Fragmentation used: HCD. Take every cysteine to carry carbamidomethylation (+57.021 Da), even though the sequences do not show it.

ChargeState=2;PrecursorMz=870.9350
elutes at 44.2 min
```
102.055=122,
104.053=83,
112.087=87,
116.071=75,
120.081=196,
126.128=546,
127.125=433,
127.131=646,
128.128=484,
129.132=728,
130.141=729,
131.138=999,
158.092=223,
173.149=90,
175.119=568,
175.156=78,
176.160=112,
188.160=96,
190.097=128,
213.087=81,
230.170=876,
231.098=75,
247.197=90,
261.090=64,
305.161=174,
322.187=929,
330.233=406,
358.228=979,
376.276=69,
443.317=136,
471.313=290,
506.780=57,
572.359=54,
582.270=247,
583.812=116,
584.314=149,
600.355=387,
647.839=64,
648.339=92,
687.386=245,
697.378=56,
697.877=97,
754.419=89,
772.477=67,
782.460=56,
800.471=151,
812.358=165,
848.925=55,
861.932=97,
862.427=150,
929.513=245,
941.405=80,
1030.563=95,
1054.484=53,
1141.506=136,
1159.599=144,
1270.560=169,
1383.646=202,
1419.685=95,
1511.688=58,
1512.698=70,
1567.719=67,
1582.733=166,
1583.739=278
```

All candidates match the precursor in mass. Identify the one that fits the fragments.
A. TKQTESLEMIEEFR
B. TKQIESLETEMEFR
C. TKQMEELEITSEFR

The answer is TKQIESLETEMEFR, option B. Tally of matched b and y ions: 5 for A, 10 for B and 5 for C.

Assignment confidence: 90%
Annotated peaks:
102.06: immonium E
104.05: immonium M
112.09: immonium R-NH3
120.08: immonium F
158.09: y1-NH3
175.12: y1
305.16: y2-NH3
322.19: y2
582.27: y4
812.36: y6
941.41: y7
1054.48: y8
1141.51: y9
1270.56: y10
1383.65: y11
1511.69: y12
1512.70: y12 iso1